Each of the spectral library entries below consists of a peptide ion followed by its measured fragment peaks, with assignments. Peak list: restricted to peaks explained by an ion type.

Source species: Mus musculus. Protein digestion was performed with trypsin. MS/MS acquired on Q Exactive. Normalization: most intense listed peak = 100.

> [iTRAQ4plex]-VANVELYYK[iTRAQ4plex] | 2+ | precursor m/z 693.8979
136.0760	52	Y immonium
145.1080	69	cleaved tag
216.1810	20	a1
244.1780	26	b1
291.2150	100	y1
429.2580	52	b3
430.2370	12	y5^2
454.2780	75	y2
500.3320	17	a4
528.3260	33	b4
617.3420	47	y3
657.3690	43	b5
730.4270	28	y4
770.4540	20	b6
859.4700	25	y5
1143.6219	20	y8
Reliability: 99%